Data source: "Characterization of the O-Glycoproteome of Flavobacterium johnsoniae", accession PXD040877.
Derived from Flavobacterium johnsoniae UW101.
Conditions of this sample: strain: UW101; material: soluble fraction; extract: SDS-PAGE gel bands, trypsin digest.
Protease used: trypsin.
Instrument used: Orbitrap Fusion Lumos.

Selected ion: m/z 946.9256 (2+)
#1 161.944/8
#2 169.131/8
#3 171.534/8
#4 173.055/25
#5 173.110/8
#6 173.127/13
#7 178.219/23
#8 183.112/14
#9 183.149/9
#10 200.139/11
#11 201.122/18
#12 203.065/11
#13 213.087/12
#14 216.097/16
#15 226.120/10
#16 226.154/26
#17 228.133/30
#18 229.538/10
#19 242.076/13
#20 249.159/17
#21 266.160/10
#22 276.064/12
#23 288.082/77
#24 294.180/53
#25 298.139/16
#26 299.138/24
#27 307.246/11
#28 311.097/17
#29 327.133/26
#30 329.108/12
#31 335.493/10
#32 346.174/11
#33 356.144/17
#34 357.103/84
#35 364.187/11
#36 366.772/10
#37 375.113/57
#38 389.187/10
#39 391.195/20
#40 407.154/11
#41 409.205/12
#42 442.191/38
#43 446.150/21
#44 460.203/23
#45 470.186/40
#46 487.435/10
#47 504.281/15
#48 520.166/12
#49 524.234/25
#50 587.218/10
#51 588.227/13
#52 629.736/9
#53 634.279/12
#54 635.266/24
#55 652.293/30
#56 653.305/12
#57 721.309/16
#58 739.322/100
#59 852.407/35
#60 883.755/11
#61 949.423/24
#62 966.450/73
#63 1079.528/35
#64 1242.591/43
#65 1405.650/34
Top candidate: N[Deamidated]GDSIYYINLSQDDFK
Confidence in the match: confident
Monoisotopic mass: 1891.8476 Da
Error: -5.8 ppm
Matched intensity: 71%
Bond coverage: 13 of 15
From protein: Phosphoribosylformylglycinamidine synthase (purL, A5FAQ1)
Position in protein: 764-779
Measured neutral mass: 1891.837 Da
Order not fixed by the main ion series: N1-G2, F15-K16
Fragment matches:
- 294.180: y2
- 409.205: y3
- 524.234: y4
- 652.293: y5
- 739.322: y6
- 852.407: y7
- 966.450: y8
- 1079.528: y9
- 1242.591: y10
- 1405.650: y11
- 173.055: b2
- 288.082: b3
- 375.113: b4
- 391.195: y3-H2O
- 634.279: y5-H2O
- 635.266: y5-NH3
- 721.309: y6-H2O
- 949.423: y8-NH3
- 357.103: b4-H2O
- 470.186: b5-H2O
- 173.127: internal SI-CO
- 183.112: internal SI-H2O
- 200.139: internal IN-CO
- 201.122: internal SI
- 203.065: internal DS
- 216.097: internal SQ
- 228.133: internal IN
- 299.138: internal YY-CO
- 327.133: internal YY
- 346.174: internal SIY-H2O
- 364.187: internal SIY
- 446.150: internal SQDD
- 504.281: internal YINL